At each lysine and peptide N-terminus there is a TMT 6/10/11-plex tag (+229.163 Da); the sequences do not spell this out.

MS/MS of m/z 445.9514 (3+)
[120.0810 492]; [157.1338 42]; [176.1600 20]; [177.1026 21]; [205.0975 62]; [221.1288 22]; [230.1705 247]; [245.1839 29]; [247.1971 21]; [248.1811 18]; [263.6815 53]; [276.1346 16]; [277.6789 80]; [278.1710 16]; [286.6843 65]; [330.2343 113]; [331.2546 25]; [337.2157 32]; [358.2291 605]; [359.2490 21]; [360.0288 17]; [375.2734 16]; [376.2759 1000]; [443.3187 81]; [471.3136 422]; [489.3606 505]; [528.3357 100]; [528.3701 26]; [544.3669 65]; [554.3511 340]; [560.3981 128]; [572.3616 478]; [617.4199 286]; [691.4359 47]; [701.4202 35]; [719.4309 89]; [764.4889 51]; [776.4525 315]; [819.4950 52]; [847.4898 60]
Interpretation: QLTFGALK
Estimated confidence: very strong
PTMs: only the fixed ones; Elemental formula: C57[13C]8H108N12[15N]2O15; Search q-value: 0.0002; Protein: Fatty acid synthase (FASN1, B7Z001); Protein's organism: Drosophila melanogaster; Precursor neutral mass: 1334.832 Da
Assigned peaks: {"376.28": "y(1)", "358.23": "b(1)", "489.36": "y(2)", "120.08": "immonium F", "572.36": "b(3)", "471.31": "b(2)", "554.35": "b(3)-H2O", "776.45": "b(5)", "617.42": "y(4)", "230.17": "intact tag", "560.40": "y(3)", "330.23": "a(1)", "719.43": "b(4)", "443.32": "a(2)", "544.37": "a(3)", "205.10": "int. FG", "847.49": "b(6)", "819.50": "a(6)", "764.49": "y(5)", "691.44": "a(4)", "701.42": "b(4)-H2O", "245.18": "y(2)^2", "177.10": "int. FG-CO", "359.25": "y(1)-NH3", "276.13": "int. FGA"}

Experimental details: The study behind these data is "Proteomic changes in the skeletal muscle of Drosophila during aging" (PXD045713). The specimen is from Drosophila melanogaster. Sample details: run type: fraction series; strain: w1118; material: thorax (skeletal muscle), male; mixed conditions: age 1 week and 8 weeks; fraction: 12. The proteins had been digested by trypsin. These are HCD spectra acquired on Orbitrap Fusion.